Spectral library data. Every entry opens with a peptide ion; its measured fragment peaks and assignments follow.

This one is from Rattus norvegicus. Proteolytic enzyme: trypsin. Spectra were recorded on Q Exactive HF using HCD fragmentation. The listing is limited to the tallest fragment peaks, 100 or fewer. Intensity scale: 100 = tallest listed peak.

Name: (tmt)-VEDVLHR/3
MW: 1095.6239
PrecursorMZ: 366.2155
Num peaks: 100
102.055 8 Imm-E
110.072 44 Imm-H
112.087 13 Imm-R-NH3
115.087 8
116.071 11
120.081 9
136.076 8
138.055 4
140.082 2
155.093 2
156.077 4
156.593 8 y2 2+
157.108 6 y1-H2O
158.093 27 y1-NH3
168.065 3
173.148 3
175.119 100 y1
175.156 4
185.165 2
187.108 3
187.144 2
198.632 10
213.136 7 y3 2+
215.139 3
217.009 2
217.029 5
217.049 5
217.068 3
217.137 4
218.518 8
218.549 3
223.156 2 int. LH-CO
229.167 3
230.146 3
230.171 42 intact tag
248.181 15
251.150 8 int. LH
254.149 3
262.668 2 y4 2+
271.177 5
272.175 2
277.142 4
278.126 2
294.167 5 y2-H2O
295.152 5 y2-NH3
297.666 3
301.244 6 a1
304.285 2
304.318 2
312.178 53 y2
315.260 7
329.239 18 b1
335.688 2
336.730 3
339.234 6
343.254 19
344.241 7
357.248 3
357.695 3
358.223 2
372.223 4
376.275 12
389.252 7
396.256 2
400.276 5
408.236 2 y3-NH3
416.305 3
424.251 4
425.263 48 y3
425.331 2
430.286 4 a2
433.297 8
444.234 2
444.303 44
458.281 22 b2
458.346 2
489.361 6
501.322 4
502.331 6
503.343 2
504.337 2
507.291 5
513.359 4
524.332 3 y4
529.394 7
534.316 2
539.378 7
546.386 2
555.295 3 b3-H2O
557.389 21
559.341 2
572.303 2
572.393 2
573.303 88 b3
574.393 24
575.384 24
578.378 3
633.396 2
644.382 3 a4
672.376 14 b4
How sure: firm, 99%

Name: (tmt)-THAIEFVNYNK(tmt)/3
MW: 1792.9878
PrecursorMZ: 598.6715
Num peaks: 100
102.056 15 Imm-E
104.053 11
110.072 44 Imm-H
120.081 43 Imm-F
136.076 20 Imm-Y
157.134 6
158.093 5
173.150 4
175.119 15
175.156 5
216.704 11
219.150 7
220.645 6
229.101 4
230.171 81 intact tag
231.113 5
234.642 22 b2 2+
243.135 4 int. IE
248.181 33
250.119 8
256.163 5
270.161 39 b3 2+
292.157 8
301.208 9
303.178 15
312.706 28
326.203 5
326.703 26 b4 2+
330.273 4
331.218 5 b1
357.677 5
358.179 6
367.231 9
376.276 60 y1
377.227 8
390.723 4
391.224 100 b5 2+
422.200 17
433.299 8
447.316 4
448.275 10
450.762 11
464.760 33 b6 2+
468.279 31 b2
473.291 7 y2-NH3
486.718 15
487.221 18
488.757 10
490.319 49 y2
498.271 6
507.318 17
522.240 5
522.742 5
539.314 56 b3
557.287 4
561.360 10
576.255 6
578.354 9
583.304 20
604.362 12
630.378 5
635.377 40
648.393 9
652.398 20 b4
653.385 36 y3
656.882 10
663.370 7
664.384 5
714.345 9
716.356 5
717.395 4
719.395 4
725.418 9
733.379 6
735.422 6
748.459 4
749.456 4
750.398 14 y4-NH3
753.447 5 a5
766.428 4
767.426 44 y4
778.401 10
781.443 35 b5
822.436 4
831.447 4
843.391 9
849.472 6 y5-NH3
866.497 8 y5
894.460 9
900.515 4 a6
928.510 13 b6
947.505 7
950.470 6
972.434 6
973.429 8
1039.520 7
1040.539 8
1041.524 6
1043.481 5
1044.467 7
How sure: firm, 99%

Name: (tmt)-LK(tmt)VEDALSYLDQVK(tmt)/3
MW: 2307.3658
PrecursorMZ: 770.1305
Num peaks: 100
101.071 6 Imm-Q
110.072 3
119.082 4
120.081 100
133.043 4
136.076 4 Imm-Y
175.119 7
186.087 16
197.129 3
203.115 3
215.138 4
230.114 10
230.170 13 intact tag
234.124 4
248.179 4
276.168 4
287.135 5
288.135 3
292.701 3
297.120 5
304.279 3
304.318 3
314.146 4
328.222 12
333.189 63
333.235 3
343.256 3 b1
344.197 4
358.228 4
376.277 28 y1
385.242 9
385.739 3
402.211 4
430.203 6
433.296 6
448.216 15
458.777 19
471.315 23
475.346 9 y2
522.331 19 b5 2+
556.838 6
557.842 11 b6 2+
563.341 3
565.347 3
565.844 10
581.743 4
584.398 39
587.367 9
603.406 15 y3
608.247 14
614.393 14 b7 2+
648.896 5 b8-H2O 2+
649.394 7 b8-NH3 2+
655.436 37
657.906 12 b8 2+
658.399 17
691.872 3
700.408 4
703.408 3
715.431 3
718.432 19 y4
730.430 7 b9-H2O 2+
739.433 9 b9 2+
741.481 4
751.251 3
764.441 4
768.278 46
782.467 4
795.980 4 b10 2+
831.518 11 y5
844.472 3
853.488 9 b11 2+
853.995 11 b11 2+ iso1
867.347 24
888.550 9
916.548 48
918.027 4
978.374 3
994.568 5 y6
995.397 9
1001.634 3
1029.632 19
1035.400 6
1037.374 3
1052.427 49
1076.125 6
1077.112 6
1081.597 6 y7
1113.656 3
1130.673 7
1163.458 9
1180.489 11
1181.474 6
1258.729 4
1266.728 4
1281.526 27
1283.515 3
1394.585 5
1395.618 3
2241.532 3
How sure: firm, 99%

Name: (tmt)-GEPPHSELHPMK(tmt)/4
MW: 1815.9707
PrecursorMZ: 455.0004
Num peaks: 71
104.053 6 Imm-M
108.615 2
110.063 3
110.072 100 Imm-H
120.081 9
136.076 4
152.513 2
153.102 11
175.118 4
201.106 15 int. PM-CO
207.159 2
217.084 2 int. SE
217.625 24
223.155 3 int. LH-CO
229.101 3 int. PM
230.170 15 intact tag
245.505 2
248.181 10
251.122 7
251.151 3 int. LH
267.152 4
275.494 2
287.192 5 b1
302.688 42 y3 2+
304.288 4
304.321 2
308.656 5
311.171 2
360.206 9
371.723 2
373.706 3
374.203 16 b5 2+
375.271 2
376.275 59 y1
388.240 6 a2
403.721 3
408.712 6 b6-H2O 2+
416.234 53 b2
417.233 11
417.720 11 b6 2+
433.296 4
439.235 4
448.228 3
459.226 3
463.314 3
467.227 7 int. HSEL
468.243 7
473.235 16 b7-H2O 2+
482.241 37 b7 2+
507.317 62 y2
509.314 4
513.287 29 b3
516.289 6
520.331 3
524.785 4
529.780 3 b8-H2O 2+
535.794 6 y7 2+
538.781 24 b8 2+
593.318 7
603.359 3
604.372 48 y3
606.369 5
607.813 4
616.305 10
631.315 6
652.844 2
747.400 3 b5
748.406 3
963.476 5 b7
1076.563 7 b8
1077.550 4
How sure: firm, 99%

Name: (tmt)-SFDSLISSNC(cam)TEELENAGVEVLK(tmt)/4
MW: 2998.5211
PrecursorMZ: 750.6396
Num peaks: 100
101.072 5
102.055 11 Imm-E
110.072 4
120.081 17 Imm-F
133.043 5 Imm-C(cam)
136.076 9
157.098 5 int. GV
175.120 5
183.113 5 int. SL-H2O
183.150 3
186.088 5 int. NA
197.129 3
201.123 8 int. SL
216.647 23
217.135 3
226.119 5
229.119 8 int. VE
230.171 28 intact tag
243.109 4 int. NAG
243.135 5 int. EL
244.092 4 int. EN
259.093 3 int. EE
286.141 3 int. GVE
304.305 4
323.172 7
329.235 4
338.183 6
357.177 4 int. LEN
360.139 3 int. TEE
375.274 4
376.276 100 y1
377.232 4
383.157 6
393.233 8
433.299 10
436.256 6
446.755 6
463.308 6
473.331 14
488.359 4
489.361 85 y2
490.269 6
498.183 7
505.311 7
506.318 24
579.305 11 b3
588.429 31 y3
589.422 7
592.337 6
597.258 4
602.368 10
619.409 12
628.420 6
630.883 4
633.376 4
648.324 7 b4-H2O
649.347 4
651.363 5
658.394 6
661.346 9
666.330 26 b4
670.823 9
678.391 4
679.233 4
679.364 51
699.460 5 y4-H2O
705.400 4
706.392 4
715.452 6
717.471 57 y4
719.413 3
720.376 7
722.405 43
729.067 67
730.385 3
732.388 23
761.399 4 b5-H2O
777.404 6
778.433 9
779.415 72 b5
789.480 6
807.412 5
816.540 6 y5
873.564 16 y6
884.444 6
891.503 4
892.502 49 b6
919.499 4
920.492 6
944.592 4 y7
961.514 5 b7-H2O
979.534 13 b7
984.545 5
1015.533 4
1046.536 5
1048.022 5
1048.563 7 b8-H2O
1058.630 6
1066.565 4 b8
1180.603 6 b9
How sure: firm, 99%